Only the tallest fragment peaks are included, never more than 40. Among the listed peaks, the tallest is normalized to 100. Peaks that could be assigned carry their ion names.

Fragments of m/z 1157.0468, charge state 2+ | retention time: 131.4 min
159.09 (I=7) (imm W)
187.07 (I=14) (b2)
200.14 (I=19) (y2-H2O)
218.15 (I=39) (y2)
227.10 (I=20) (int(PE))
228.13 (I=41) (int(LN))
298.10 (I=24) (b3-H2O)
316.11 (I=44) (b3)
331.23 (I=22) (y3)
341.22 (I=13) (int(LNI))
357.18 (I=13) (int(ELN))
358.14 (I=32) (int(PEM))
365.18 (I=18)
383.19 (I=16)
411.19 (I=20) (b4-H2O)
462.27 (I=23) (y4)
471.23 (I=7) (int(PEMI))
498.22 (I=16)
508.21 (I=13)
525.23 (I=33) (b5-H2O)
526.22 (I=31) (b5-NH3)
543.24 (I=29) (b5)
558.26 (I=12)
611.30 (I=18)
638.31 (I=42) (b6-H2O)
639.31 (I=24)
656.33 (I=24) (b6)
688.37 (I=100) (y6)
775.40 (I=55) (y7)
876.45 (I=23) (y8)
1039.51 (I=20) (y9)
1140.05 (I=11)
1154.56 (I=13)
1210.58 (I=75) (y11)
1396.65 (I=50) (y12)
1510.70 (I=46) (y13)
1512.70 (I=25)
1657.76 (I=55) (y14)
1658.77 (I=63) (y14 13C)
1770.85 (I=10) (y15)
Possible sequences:
1) EGELNIFNWGNYTSPEMIAK [0.99]
PTMs: none
Precursor mass error: +0.3 ppm
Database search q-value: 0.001
Protein: Putrescine-binding periplasmic protein (potD, Q5LT08)
Protein positions: 19-38
Taxon: Ruegeria pomeroyi
Precursor neutral mass: 2312.079 Da
Termini: one end was not made by the enzyme

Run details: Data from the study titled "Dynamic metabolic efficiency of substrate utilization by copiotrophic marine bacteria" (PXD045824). Species listed for the study: Alteromonas macleodii and Ruegeria pomeroyi DSS-3. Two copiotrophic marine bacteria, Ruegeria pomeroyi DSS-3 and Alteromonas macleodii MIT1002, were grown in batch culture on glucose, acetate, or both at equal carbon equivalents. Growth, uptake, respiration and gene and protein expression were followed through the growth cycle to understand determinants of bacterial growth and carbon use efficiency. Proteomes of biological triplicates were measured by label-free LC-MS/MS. Sample details: strain: DSS-3; material: cells; medium: acetate. enzyme=trypsin. For these measurements the instrument was Orbitrap Fusion.